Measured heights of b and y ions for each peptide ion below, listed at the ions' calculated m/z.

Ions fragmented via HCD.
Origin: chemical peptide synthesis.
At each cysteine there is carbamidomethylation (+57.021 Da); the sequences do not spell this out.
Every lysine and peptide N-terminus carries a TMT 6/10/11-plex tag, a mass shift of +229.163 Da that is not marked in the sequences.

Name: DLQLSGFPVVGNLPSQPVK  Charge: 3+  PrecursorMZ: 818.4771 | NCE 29
286.702: 2.3 = y3++
376.276: 43.2 = y1+
442.774: 20.5 = y6++
475.344: 4.5 = y2+
499.316: 2.3 = y7++
572.397: 70.5 = y3+
584.848: 15.9 = y9++
586.340: 4.5 = b3+
634.382: 9.1 = y10++
699.424: 9.1 = b4+
700.456: 11.4 = y4+
732.443: 4.5 = y12++
786.456: 20.5 = b5+
787.488: 11.4 = y5+
843.477: 22.7 = b6+
884.540: 100.0 = y6+
990.546: 72.7 = b7+
997.624: 4.5 = y7+
998.575: 36.4 = y17++
1111.667: 4.5 = y8+
1168.689: 20.5 = y9+
1186.667: 54.5 = b9+
1267.757: 4.5 = y10+
1285.735: 31.8 = b10+
1342.757: 4.5 = b11+
1569.884: 11.4 = b13+

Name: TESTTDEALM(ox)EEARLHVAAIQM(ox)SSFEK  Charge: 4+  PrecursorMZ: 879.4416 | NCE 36
331.218: 6.4 = b1+
376.276: 87.3 = y1+
460.260: 10.6 = b2+
505.318: 63.8 = y2+
547.292: 8.5 = b3+
648.340: 10.6 = b4+
652.387: 70.2 = y3+
687.332: 55.3 = b16+++
720.354: 25.5 = b17+++
739.419: 70.2 = y4+
744.034: 44.7 = b18+++
749.388: 14.9 = b5+
767.713: 38.3 = b19+++
805.407: 8.5 = b20+++
826.451: 100.0 = y5+
841.436: 4.3 = y20+++
853.461: 4.3 = y13++
864.415: 46.8 = b6+
905.422: 23.4 = b14++
961.964: 59.6 = b15++
973.486: 25.5 = y6+
993.457: 25.5 = b7+
1030.494: 34.0 = b16++
1064.495: 46.8 = b8+
1080.028: 12.8 = b17++
1101.545: 17.0 = y7+
1115.547: 23.4 = b18++
1151.065: 25.5 = b19++
1177.579: 17.0 = b9+
1207.607: 14.9 = b20++
1214.629: 4.3 = y8+
1271.636: 4.3 = b21++
1356.703: 4.3 = y10+

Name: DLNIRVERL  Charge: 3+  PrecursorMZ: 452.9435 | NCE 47
132.102: 3.0 = y1+
288.203: 10.0 = y2+
336.711: 3.0 = y5++
345.197: 100.0 = b1+
417.246: 5.0 = y3+
421.258: 6.0 = b5++
450.275: 14.0 = y7++
458.281: 30.0 = b2+
506.817: 1.0 = y8++
516.314: 11.0 = y4+
535.314: 2.0 = b7++
572.324: 30.0 = b3+
613.364: 3.0 = b8++
685.408: 5.0 = b4+

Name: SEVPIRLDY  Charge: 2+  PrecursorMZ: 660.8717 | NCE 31
297.108: 2.9 = y2+
317.202: 2.9 = b1+
446.245: 11.4 = b2+
456.279: 14.3 = b6++
512.821: 2.9 = b7++
545.313: 25.7 = b3+
570.335: 100.0 = b8++
755.450: 5.7 = b5+
776.430: 8.6 = y6+
875.499: 5.7 = y7+
1004.541: 2.9 = y8+

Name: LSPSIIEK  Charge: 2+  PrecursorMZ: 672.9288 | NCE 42
343.254: 100.0 = b1+
376.276: 90.2 = y1+
430.286: 66.7 = b2+
505.318: 41.2 = y2+
614.371: 29.4 = b4+
618.402: 37.3 = y3+
727.455: 23.5 = b5+
731.486: 9.8 = y4+
818.518: 9.8 = y5+
840.539: 11.8 = b6+
915.571: 25.5 = y6+
969.582: 3.9 = b7+
1002.603: 15.7 = y7+

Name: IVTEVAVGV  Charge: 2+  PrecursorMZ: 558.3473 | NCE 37
118.086: 6.0 = y1+
175.108: 20.0 = y2+
274.176: 7.0 = y3+
343.254: 9.0 = b1+
442.323: 10.0 = b2+
543.370: 8.0 = b3+
672.413: 100.0 = b4+
771.481: 63.0 = b5+
842.518: 77.0 = b6+
941.587: 5.0 = b7+
998.608: 2.0 = b8+

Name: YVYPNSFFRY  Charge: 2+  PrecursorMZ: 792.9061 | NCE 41
182.081: 1.0 = y1+
338.182: 8.0 = y2+
393.234: 100.0 = b1+
485.251: 6.0 = y3+
492.302: 80.0 = b2+
547.259: 1.0 = y8++
632.319: 5.0 = y4+
655.365: 87.0 = b3+
702.369: 2.0 = b9++
719.351: 6.0 = y5+
833.394: 3.0 = y6+
866.461: 11.0 = b5+
930.447: 30.0 = y7+
953.493: 12.0 = b6+
1093.510: 12.0 = y8+
1100.561: 3.0 = b7+
1192.579: 17.0 = y9+
1247.630: 4.0 = b8+

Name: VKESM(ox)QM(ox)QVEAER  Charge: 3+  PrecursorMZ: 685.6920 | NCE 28
175.119: 100.0 = y1+
304.162: 6.7 = y2+
329.239: 24.0 = b1+
343.752: 21.3 = b2++
375.199: 65.3 = y3+
408.273: 62.6 = b3++
439.705: 1.3 = y7++
451.789: 37.3 = b4++
504.241: 25.3 = y4+
525.307: 24.0 = b5++
589.336: 29.3 = b6++
603.310: 22.7 = y5+
726.883: 20.0 = b8++
731.368: 34.7 = y6+
776.417: 14.7 = b9++
815.539: 5.3 = b3+
840.939: 20.0 = b10++
863.919: 8.0 = y12++
876.457: 18.7 = b11++
878.404: 12.0 = y7+
940.979: 12.0 = b12++
1006.462: 6.7 = y8+
1049.607: 2.7 = b5+
1240.530: 2.7 = y10+

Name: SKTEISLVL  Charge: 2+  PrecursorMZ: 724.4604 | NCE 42
132.102: 2.0 = y1+
231.170: 7.0 = y2+
317.202: 3.0 = b1+
452.779: 83.0 = b4++
509.321: 38.0 = b5++
552.837: 100.0 = b6++
609.379: 15.0 = b7++
658.913: 2.0 = b8++
674.460: 2.0 = b2+
775.508: 1.0 = b3+
904.550: 12.0 = b4+
1017.634: 5.0 = b5+
1104.667: 8.0 = b6+
1217.751: 1.0 = b7+

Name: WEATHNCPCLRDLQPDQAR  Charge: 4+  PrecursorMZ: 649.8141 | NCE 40
175.119: 81.0 = y1+
246.156: 7.0 = y2+
293.651: 2.0 = y5++
374.215: 76.0 = y3+
414.222: 4.0 = y7++
416.250: 20.0 = b1+
427.722: 21.0 = b5++
484.743: 29.0 = b6++
489.242: 7.0 = y4+
545.292: 75.0 = b2+
549.786: 4.0 = y9++
564.758: 7.0 = b7++
586.294: 47.0 = y5+
590.607: 4.0 = b12+++
616.329: 71.0 = b3+
686.344: 8.0 = y11++
693.300: 4.0 = b9++
717.377: 100.0 = b4+
734.870: 66.0 = y12++
814.885: 33.0 = y13++
827.437: 31.0 = y7+
854.436: 7.0 = b5+
871.907: 53.0 = y14++
940.436: 11.0 = y15++
942.464: 19.0 = y8+
968.479: 6.0 = b6+
1026.479: 7.0 = y17++